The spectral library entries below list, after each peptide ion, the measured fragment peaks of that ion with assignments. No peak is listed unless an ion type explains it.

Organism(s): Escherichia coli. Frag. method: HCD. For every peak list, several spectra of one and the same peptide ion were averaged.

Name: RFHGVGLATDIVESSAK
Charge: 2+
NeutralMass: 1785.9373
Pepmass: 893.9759
mz_array: [102.055, 110.071, 112.087, 120.081, 129.102, 130.086, 147.113, 200.139, 201.123, 218.150, 305.182, 392.214, 419.737, 441.236, 461.256, 518.769, 521.256, 527.775, 584.317, 597.326, 620.325, 633.851, 654.346, 767.426, 838.468, 885.467, 1037.516, 1054.542, 1167.628, 1238.701, 1266.696, 1367.742, 1395.739]
intensity_array: [7, 35, 7, 13, 41, 19, 32, 7, 10, 24, 21, 31, 13, 8, 7, 14, 17, 100, 19, 10, 8, 7, 7, 9, 8, 9, 11, 71, 16, 12, 9, 8, 10]
label: ["E immonium", "H immonium", "R-NH3 immonium", "F immonium", "y1-H2O", "y1-NH3", "y1", "y2-H2O", "y2-NH3", "y2", "y3", "y4", "b8++", "b3", "b9-H2O++", "b10-H2O++", "y5", "b10++", "b11++", "b5", "y6", "b12++", "b6", "b7", "b8", "parent-NH3++", "b10-NH3", "b10", "b11", "a12", "b12", "a13", "b13"]
Confidence: 99%

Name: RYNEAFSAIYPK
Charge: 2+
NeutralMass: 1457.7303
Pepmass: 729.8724
mz_array: [101.108, 120.081, 129.103, 130.087, 136.076, 147.113, 226.156, 227.139, 233.129, 244.167, 261.124, 407.230, 425.697, 434.702, 461.216, 563.259, 634.296, 721.365, 781.365, 850.386, 868.397, 911.438, 922.413, 939.434, 1024.524, 1035.493, 1052.520, 1187.588, 1215.584]
intensity_array: [3, 9, 36, 8, 42, 25, 20, 2, 3, 100, 3, 22, 8, 3, 8, 3, 4, 5, 3, 5, 4, 5, 2, 29, 20, 3, 38, 31, 48]
label: ["K immonium", "F immonium", "y1-H2O", "y1-NH3", "Y immonium", "y1", "y2-H2O", "y2-NH3", "internal-YP-CO", "y2", "internal-YP", "y3", "b7-H2O++", "b7++", "b8-H2O++", "b4", "b5", "parent-NH3++", "b6", "b7-H2O", "b7", "a8", "b8-NH3", "b8", "a9", "b9-NH3", "b9", "a10", "b10"]
Confidence: 99%

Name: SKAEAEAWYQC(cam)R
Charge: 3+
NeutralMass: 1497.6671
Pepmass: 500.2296
mz_array: [102.055, 136.076, 159.092, 175.119, 216.135, 313.638, 335.150, 398.165, 406.682, 446.182, 463.207, 487.254, 616.293, 626.271, 669.322, 687.329, 812.349, 873.408, 883.382]
intensity_array: [18, 74, 99, 35, 8, 10, 17, 14, 10, 10, 54, 9, 12, 100, 10, 25, 24, 9, 9]
label: ["E immonium", "Y immonium", "W immonium", "y1", "b2", "y4++", "y2", "y5-NH3++", "y5++", "y3-NH3", "y3", "b5", "b6", "y4", "b7-H2O", "b7", "y5", "b8", "y6"]
Confidence: 99%

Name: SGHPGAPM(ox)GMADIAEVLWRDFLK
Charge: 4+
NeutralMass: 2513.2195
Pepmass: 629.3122
mz_array: [282.121, 302.648, 376.166, 404.677, 507.235, 638.861, 695.404, 752.916, 788.437, 808.345, 864.479, 882.465, 977.565, 1076.634, 1205.679]
intensity_array: [31, 45, 15, 30, 100, 21, 16, 20, 37, 34, 26, 24, 29, 19, 17]
label: ["b3", "b7++", "b8++", "b9++", "b6", "y10++", "y11++", "y12++", "y13++", "b9", "y6", "y15++", "y7", "y8", "y9"]
Confidence: 99%

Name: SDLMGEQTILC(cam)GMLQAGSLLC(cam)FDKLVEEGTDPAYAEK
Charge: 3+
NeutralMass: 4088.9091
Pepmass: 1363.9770
mz_array: [316.151, 347.193, 510.257, 633.252, 678.346, 761.312, 793.372, 844.349, 862.358, 951.442, 957.433, 975.444, 1070.517, 1080.483, 1171.567, 1207.089, 1209.527, 1262.612, 1271.124, 1308.597, 1327.662, 1421.681, 1501.700, 1558.243, 1614.786, 1664.798, 1822.362, 1971.915]
intensity_array: [29, 10, 10, 11, 100, 7, 6, 14, 12, 14, 13, 8, 6, 10, 8, 9, 16, 6, 6, 10, 9, 23, 21, 28, 9, 7, 6, 6]
label: ["b3", "y3", "y4", "b6", "y6", "b7", "y7", "b8-H2O", "b8", "y9", "b9-H2O", "b9", "b10-H2O", "y10", "y21++", "y22++", "y11", "y23-NH3++", "y23++", "y12", "y24++", "y13", "y27++", "y28++", "y29++", "y15", "y33++", "y17"]
Confidence: 99%